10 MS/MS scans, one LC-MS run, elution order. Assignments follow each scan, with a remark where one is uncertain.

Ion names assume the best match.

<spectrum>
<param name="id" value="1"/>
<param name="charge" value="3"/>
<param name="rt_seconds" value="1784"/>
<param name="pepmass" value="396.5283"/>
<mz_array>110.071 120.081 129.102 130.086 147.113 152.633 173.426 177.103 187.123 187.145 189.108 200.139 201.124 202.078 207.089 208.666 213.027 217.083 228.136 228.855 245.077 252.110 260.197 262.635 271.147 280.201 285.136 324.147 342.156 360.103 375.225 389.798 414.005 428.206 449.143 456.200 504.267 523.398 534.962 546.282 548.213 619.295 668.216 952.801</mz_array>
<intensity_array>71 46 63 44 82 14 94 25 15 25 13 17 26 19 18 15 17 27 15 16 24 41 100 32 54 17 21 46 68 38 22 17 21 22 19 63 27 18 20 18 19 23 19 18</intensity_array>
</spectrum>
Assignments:
y_1 +K: 147.113
y_2 +I: 260.197
y_3 +D: 375.225
y_4 +E: 504.267
y_5 +D: 619.295
b_3 +GFH: 342.156
b_4 +N: 456.200
y_1-H2O: 129.102
y_1-NH3: 130.086
b_3-H2O: 324.147
a_2: 177.103
a_4: 428.206
int NI-CO: 200.139
int DE-CO: 217.083
int NI: 228.136
int DE: 245.077
int HN: 252.110
int FH: 285.136
int DED: 360.103
imm. H: 110.071
imm. F: 120.081
Possible sequences:
- GFHNIDEDIK 99%
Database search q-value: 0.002 | Neutral mass: 1186.563 Da

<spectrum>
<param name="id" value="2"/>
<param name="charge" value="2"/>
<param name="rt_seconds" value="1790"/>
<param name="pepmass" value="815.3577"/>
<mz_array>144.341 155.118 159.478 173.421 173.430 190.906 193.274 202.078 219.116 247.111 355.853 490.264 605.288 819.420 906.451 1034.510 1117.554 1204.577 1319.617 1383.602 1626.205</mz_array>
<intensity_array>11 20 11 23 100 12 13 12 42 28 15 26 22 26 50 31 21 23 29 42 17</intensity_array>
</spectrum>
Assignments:
y_4: 490.264
y_5 +D: 605.288
y_7 +TL: 819.420
y_8 +S: 906.451
y_9 +Q: 1034.510
y_12 +DSM(ox): 1383.602
b_2 +M(ox)V: 247.111
y_10-CH4SO: 1117.554
y_11-CH4SO: 1204.577
a_2: 219.116
Possible sequences:
- M(ox)VDSM(ox)QSTLDSEVR 90%
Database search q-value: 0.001 | Neutral mass: 1628.701 Da

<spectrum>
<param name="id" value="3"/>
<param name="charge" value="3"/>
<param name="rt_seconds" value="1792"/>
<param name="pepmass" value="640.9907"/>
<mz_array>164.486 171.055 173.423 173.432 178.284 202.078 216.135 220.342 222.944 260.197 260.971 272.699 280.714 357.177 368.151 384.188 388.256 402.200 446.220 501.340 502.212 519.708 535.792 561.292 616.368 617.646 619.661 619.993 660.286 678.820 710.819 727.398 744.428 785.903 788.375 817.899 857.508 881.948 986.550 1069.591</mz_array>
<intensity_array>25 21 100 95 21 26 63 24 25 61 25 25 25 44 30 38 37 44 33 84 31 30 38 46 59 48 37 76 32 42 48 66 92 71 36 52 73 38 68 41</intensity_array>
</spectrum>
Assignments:
y_2 +LK: 260.197
y_3 +Q: 388.256
y_4 +I: 501.340
y_5 +D: 616.368
y_6 +Q: 744.428
y_7 +L: 857.508
y_8 +E: 986.550
y_13 2+: 817.899
y_14 2+ +K: 881.948
b_4: 402.200
b_6 +EE: 660.286
b_7 +K: 788.375
b_12 2+: 710.819
y_6-NH3: 727.398
y_9-CH4SO: 1069.591
y_13-CH4SO 2+: 785.903
b_4-H2O: 384.188
p-CH4SO 3+: 619.661
int SK: 216.135
int LQD: 357.177
int KDEE: 502.212
p-CH4SO 3+ 13C: 619.993
Possible sequences:
- ASKDEEKM(ox)ELQDIQLK 99%
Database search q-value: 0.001 | Species: Salmo salar | Neutral mass: 1919.950 Da

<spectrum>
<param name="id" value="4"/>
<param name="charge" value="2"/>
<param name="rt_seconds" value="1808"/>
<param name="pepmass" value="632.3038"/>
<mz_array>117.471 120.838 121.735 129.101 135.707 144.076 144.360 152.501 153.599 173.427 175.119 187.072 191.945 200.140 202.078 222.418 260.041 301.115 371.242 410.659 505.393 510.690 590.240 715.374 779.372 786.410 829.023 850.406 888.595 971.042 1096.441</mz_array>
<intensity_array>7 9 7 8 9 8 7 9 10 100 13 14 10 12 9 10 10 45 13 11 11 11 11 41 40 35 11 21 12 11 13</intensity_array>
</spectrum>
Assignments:
y_1 +R: 175.119
y_6: 779.372
y_7 +A: 850.406
b_2 +AD: 187.072
b_3 +N: 301.115
y_3-CH4SO: 371.242
y_6-CH4SO: 715.374
y_7-CH4SO: 786.410
Possible sequences:
- ADNLATQDLM(ox)R 99%
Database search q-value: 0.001 | Neutral mass: 1262.593 Da

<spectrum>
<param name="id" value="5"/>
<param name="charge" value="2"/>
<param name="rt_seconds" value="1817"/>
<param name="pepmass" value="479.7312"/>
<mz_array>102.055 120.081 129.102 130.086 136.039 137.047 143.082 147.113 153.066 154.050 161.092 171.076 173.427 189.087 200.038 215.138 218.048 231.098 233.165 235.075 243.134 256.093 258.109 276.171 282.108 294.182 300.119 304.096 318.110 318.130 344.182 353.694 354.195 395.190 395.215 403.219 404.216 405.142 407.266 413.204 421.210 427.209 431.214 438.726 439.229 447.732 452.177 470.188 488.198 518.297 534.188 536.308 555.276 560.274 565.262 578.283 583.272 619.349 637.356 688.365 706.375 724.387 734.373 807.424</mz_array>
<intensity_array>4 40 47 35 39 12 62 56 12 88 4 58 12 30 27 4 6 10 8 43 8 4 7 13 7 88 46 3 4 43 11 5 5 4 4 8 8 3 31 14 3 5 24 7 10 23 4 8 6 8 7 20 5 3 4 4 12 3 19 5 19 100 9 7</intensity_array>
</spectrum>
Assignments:
y_1 +K: 147.113
y_2 +F: 294.182
y_3 +L: 407.266
y_4 +E: 536.308
y_5 +T: 637.356
y_6 +S: 724.387
b_2 +SM(ox): 235.075
y_1-H2O: 129.102
y_1-NH3: 130.086
y_2-H2O: 276.171
y_4-H2O: 518.297
y_5-H2O: 619.349
y_6-H2O: 706.375
y_6-H2O 2+: 353.694
y_7-CH4SO: 807.424
y_7-H2O 2+: 427.209
b_2-CH4SO: 171.076
b_3-CH4SO: 258.109
b_3-H2O: 304.096
b_4-H2O: 405.142
b_5-CH4SO: 488.198
b_5-H2O: 534.188
p-CH4SO 2+: 447.732
int STE-H2O: 300.119
int STE: 318.130
int TEL: 344.182
int STEL: 431.214
imm. E: 102.055
imm. F: 120.081
Possible sequences:
- SM(ox)STELFK 99%
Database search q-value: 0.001 | Neutral mass: 957.448 Da

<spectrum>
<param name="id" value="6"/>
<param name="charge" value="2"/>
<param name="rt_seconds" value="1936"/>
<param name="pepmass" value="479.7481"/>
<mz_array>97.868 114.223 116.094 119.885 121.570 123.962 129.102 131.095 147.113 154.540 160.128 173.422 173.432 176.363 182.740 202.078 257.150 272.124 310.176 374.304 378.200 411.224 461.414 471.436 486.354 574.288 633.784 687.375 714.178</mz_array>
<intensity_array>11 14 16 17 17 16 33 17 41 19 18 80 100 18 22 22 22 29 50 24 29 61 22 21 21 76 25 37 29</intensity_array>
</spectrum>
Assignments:
y_1 +K: 147.113
y_2 +Y: 310.176
y_3 +T: 411.224
y_4 +Y: 574.288
y_5 +I: 687.375
b_3 +DGV: 272.124
y_1-H2O: 129.102
int IYT: 378.200
Possible sequences:
- DGVIYTYK 99%
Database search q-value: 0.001 | Species: Salmo salar | Neutral mass: 957.482 Da

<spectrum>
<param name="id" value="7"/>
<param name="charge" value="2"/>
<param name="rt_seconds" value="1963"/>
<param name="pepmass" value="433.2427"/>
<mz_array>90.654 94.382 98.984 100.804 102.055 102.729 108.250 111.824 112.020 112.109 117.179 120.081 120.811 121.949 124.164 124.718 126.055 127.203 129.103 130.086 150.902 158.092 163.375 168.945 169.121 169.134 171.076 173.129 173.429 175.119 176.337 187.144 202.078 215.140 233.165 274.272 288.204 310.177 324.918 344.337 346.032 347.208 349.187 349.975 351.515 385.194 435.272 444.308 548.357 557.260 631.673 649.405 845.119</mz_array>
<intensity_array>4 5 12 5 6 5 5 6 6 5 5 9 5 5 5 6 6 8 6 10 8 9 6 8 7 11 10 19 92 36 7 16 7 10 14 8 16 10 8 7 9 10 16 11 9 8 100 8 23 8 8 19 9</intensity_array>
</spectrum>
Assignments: -
Possible sequences: unknown
Neutral mass: 864.471 Da

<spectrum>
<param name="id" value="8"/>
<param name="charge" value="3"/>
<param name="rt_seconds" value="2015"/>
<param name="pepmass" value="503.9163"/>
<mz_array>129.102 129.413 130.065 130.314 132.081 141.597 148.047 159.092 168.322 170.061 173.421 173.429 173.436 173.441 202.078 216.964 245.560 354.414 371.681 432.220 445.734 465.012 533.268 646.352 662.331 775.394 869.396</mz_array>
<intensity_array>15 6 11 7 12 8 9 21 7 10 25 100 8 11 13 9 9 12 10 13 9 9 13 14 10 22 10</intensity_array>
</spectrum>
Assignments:
y_4: 432.220
y_5 +T: 533.268
y_6 +L: 646.352
y_7 +E: 775.394
y_12 2+: 662.331
imm. W: 159.092
Possible sequences:
- WSFADKELTAGER 90%
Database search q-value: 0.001 | Neutral mass: 1508.727 Da

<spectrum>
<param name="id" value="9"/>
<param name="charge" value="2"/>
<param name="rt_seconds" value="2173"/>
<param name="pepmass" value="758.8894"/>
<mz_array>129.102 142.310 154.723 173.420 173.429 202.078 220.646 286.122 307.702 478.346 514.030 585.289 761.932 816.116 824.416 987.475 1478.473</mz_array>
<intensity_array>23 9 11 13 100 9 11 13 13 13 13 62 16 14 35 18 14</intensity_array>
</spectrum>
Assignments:
y_5: 585.289
y_8 +PAA: 824.416
y_9 +Y: 987.475
y_1-H2O: 129.102
Possible sequences:
- LMATLYPAAPPEDK 60%
Neutral mass: 1515.764 Da

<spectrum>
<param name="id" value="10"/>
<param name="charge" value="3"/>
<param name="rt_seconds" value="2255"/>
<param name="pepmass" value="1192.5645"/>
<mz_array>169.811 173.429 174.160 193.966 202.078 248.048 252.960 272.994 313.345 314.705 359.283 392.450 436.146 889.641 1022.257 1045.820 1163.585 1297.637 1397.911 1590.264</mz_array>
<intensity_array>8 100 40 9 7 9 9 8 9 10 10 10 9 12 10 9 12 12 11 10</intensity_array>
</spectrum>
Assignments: -
Possible sequences: no peptide assigned
Neutral mass: 3574.672 Da

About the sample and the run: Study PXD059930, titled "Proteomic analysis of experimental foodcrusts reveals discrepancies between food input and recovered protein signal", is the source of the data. The proteins were cleaved with trypsin. Tandem mass spectra were obtained on Orbitrap Fusion by means of HCD fragmentation.